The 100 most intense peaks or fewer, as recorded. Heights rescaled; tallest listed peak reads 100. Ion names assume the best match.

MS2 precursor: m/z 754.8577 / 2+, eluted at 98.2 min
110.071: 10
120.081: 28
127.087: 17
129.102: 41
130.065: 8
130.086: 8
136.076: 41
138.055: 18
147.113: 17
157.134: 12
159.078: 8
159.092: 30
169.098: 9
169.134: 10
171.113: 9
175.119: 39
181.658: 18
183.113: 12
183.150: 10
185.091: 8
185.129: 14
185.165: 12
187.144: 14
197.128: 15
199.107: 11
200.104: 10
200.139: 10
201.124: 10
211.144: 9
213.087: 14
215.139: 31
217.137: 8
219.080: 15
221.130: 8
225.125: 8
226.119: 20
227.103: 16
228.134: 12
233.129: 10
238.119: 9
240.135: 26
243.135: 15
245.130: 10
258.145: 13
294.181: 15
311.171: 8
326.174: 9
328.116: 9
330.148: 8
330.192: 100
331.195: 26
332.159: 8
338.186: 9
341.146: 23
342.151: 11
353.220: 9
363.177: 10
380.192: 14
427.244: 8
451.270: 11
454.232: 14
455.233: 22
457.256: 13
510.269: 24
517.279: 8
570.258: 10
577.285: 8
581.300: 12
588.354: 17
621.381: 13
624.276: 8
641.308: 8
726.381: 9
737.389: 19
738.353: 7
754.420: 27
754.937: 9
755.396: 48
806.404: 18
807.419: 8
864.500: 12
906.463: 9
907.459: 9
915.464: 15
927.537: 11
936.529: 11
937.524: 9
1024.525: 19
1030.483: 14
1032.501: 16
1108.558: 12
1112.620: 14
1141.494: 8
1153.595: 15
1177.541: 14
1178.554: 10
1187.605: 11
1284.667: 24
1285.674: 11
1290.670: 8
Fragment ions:
- y1, 175.119
- y2, 338.186
- y3, 451.270
- y7, 915.464
- y8, 1030.483
- y9, 1177.541
- b2, 219.080
- b3, 332.159
- imm(F), 120.081
- imm(Y), 136.076
First choice: AM[+15.9949]IFDSVYDIYR (90%)
Modified residues: oxidation on M2; Share of listed intensity explained: 13%; From protein: Elongation factor 4 (lepA, P9WK97); Species: Mycobacterium tuberculosis; Measured neutral mass: 1507.701 Da; Stretches of unproven order: A1-M2, S6-D9

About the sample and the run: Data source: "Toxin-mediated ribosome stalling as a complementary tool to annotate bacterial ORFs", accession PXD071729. The analysed material came from Mycobacterium tuberculosis H37Rv. enzyme=trypsin. Instrument used: Orbitrap Eclipse.